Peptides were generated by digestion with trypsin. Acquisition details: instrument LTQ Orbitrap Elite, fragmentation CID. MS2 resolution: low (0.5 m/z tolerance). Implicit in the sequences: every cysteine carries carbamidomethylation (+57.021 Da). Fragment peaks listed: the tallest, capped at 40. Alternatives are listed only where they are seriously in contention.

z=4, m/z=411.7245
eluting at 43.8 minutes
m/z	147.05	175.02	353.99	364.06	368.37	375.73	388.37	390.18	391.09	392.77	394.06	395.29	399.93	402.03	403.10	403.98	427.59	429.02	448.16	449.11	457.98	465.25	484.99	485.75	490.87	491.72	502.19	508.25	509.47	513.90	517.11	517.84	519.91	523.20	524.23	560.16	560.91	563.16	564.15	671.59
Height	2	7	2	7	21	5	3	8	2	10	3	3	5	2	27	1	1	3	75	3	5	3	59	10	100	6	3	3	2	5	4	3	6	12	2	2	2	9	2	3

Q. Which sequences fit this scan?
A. SSQGCPIAKWVVRR
Confidence: very high, 98%

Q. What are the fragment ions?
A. 490.87 (y12 3+ or b13 3+), 448.16 (y11 3+), 563.16 (y9 2+), 457.98 (y7 2+), 465.25 (b9 2+), 502.19 (b5-H2O), 671.59 (y11 2+), 147.05 (a2)

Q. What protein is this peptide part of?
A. Methylcytosine dioxygenase TET2 (TET2, Q6N021), residues 1189 to 1202.

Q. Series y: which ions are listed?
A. y7, y9 and y11.